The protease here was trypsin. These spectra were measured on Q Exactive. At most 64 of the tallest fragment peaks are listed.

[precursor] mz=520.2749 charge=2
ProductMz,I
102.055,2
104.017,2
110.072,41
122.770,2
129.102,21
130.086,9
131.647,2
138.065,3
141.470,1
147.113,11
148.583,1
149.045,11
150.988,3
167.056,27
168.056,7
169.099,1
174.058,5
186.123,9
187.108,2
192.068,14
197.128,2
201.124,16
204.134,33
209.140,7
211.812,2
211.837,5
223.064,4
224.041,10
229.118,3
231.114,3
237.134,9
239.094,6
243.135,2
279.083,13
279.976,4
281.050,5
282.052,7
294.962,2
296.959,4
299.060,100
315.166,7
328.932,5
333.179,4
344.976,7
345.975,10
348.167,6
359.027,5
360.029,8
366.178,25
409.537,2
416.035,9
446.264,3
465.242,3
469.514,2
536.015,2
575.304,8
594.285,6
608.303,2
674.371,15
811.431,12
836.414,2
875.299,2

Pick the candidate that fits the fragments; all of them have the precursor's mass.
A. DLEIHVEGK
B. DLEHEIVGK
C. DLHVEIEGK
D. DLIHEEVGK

Option: C; peptide: DLHVEIEGK.

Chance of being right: 0.99
Marked peaks:
102.055,imm E
110.072,imm H
129.102,y(1)-H2O
130.086,y(1)-NH3
147.113,y(1)
186.123,y(2)-H2O
187.108,y(2)-NH3
201.124,a(2)
204.134,y(2)
229.118,b(2)
315.166,y(3)-H2O
333.179,y(3)
348.167,b(3)-H2O
366.178,b(3)
446.264,y(4)
465.242,b(4)
575.304,y(5)
594.285,b(5)
674.371,y(6)
811.431,y(7)
836.414,b(7)